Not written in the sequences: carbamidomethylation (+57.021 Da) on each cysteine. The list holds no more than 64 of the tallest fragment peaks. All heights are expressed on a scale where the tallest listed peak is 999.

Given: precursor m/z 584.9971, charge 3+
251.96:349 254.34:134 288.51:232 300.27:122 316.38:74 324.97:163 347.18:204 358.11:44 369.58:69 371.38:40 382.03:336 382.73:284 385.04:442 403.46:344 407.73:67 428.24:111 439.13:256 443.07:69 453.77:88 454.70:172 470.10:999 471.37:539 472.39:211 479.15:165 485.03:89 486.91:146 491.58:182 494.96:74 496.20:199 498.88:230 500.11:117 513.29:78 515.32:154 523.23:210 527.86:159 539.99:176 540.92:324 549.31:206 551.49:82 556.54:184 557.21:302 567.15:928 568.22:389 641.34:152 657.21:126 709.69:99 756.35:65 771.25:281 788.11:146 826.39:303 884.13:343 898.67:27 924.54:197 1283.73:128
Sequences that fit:
1. SIQAEQVLLGEIPDLK | highly likely
Modified residues: none
Error: +1.5 ppm
Source protein: Site-specific DNA-methyltransferase (Adenine-specific) (C8U37_101164, A0A2T5IR87)
Position in protein: 302-317
Measured neutral mass: 1751.969 Da
Stretches of unproven order: S1-Q6, G10-I12, P13-K16
Peak identities: 771.25 -> y_7, 884.13 -> y_8, 443.07 -> y_8++, 549.31 -> y_10++, 657.21 -> b_6, 756.35 -> b_7, 491.58 -> b_9++, 641.34 -> b_12++, 382.03 -> b_4-H2O

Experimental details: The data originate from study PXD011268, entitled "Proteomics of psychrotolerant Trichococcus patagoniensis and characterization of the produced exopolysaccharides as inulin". Species: Trichococcus patagoniensis. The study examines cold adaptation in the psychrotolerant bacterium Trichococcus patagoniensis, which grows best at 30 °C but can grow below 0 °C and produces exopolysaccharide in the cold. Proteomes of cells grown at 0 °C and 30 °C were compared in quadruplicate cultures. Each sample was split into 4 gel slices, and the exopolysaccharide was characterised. Conditions of this sample: strain: DSM 18806T; material: cells; treatment: growth at 30 °C; extract: French press lysate, in-gel tryptic digest; fraction: gel slice c. Digestion: trypsin. Spectra from LTQ Orbitrap, fragmentation method CID. Fragment masses are of low resolution, good to about 0.5 m/z.